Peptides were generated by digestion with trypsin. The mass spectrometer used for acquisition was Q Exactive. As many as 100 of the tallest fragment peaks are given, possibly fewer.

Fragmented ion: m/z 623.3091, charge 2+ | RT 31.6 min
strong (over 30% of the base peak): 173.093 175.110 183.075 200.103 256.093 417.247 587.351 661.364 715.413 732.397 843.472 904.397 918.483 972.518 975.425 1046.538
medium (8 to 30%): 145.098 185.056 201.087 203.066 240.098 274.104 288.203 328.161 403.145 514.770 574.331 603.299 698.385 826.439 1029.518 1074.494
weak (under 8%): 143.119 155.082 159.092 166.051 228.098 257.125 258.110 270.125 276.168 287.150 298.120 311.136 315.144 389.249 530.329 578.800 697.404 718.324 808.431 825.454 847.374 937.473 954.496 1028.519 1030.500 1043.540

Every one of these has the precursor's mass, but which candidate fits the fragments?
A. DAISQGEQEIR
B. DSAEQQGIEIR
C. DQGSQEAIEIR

It is B, DSAEQQGIEIR. Match counts for b and y ions: 2 for A, 11 for B and 3 for C.

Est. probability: 0.99
Ions assigned:
  587.351 y5
  843.472 y7
  715.413 y6
  256.093 b3-H2O
  417.247 y3
  972.518 y8
  288.203 y2
  185.056 b2-H2O
  203.066 b2
  826.439 y7-NH3
  698.385 y6-NH3
  274.104 b3
  403.145 b4
  530.329 y4
  825.454 y7-H2O
  1043.540 y9
  954.496 y8-H2O
  697.404 y6-H2O
Likely also present: AQQWASGQITR (2+, m/z 623.32): b2 200.103, y2 276.168, b3 328.161, y3 389.249, y5 574.331, y6 661.364, y7 732.397, y8 918.483, y9 1046.538